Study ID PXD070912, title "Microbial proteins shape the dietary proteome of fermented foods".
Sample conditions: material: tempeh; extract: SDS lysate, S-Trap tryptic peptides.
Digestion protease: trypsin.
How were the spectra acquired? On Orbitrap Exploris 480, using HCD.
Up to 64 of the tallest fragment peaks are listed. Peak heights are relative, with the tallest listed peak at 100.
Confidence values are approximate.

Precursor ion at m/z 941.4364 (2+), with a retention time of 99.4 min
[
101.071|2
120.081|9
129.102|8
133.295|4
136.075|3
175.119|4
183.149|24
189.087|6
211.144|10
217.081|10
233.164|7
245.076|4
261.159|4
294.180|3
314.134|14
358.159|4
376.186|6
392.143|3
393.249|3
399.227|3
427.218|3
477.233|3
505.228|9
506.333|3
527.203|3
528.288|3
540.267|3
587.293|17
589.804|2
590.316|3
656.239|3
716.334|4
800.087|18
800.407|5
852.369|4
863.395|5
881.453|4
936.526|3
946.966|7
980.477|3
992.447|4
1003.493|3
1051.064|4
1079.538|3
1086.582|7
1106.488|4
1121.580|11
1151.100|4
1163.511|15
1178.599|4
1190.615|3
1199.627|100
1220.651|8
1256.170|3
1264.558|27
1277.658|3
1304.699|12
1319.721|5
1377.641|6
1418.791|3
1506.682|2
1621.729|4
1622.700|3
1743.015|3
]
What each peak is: y1 175.119; y4 587.293; y5 716.334; y6 863.395; y7 992.447; y8 1106.488; y9 1163.511; y10 1264.558; y11 1377.641; y12 1506.682; b2 261.159; b3 376.186; b4 505.228; a2 233.164; a4 477.233; int. DEI 358.159; int. FDE 392.143; imm F 120.081
Top candidate: LFDEITGNEFEPWER
Conf.: 99%
Modified residues: none
Theoretical neutral mass: 1880.8581 Da
Mass error: +0.1 ppm
Backbone bonds with an ion: 11 of 14
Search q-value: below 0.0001
Measured neutral mass: 1880.858 Da
Order taken from the database: L1-F2, P12-E14
Another precursor seems to contribute: SEPIPEANDEPVKVVVGNSLEDIVFK [z=3] - b2 217.081; y2 294.180; b3 314.134; y3 393.249; b4 427.218; y4 506.333; y10 1121.580; y11 1220.651; y12 1319.721; y13 1418.791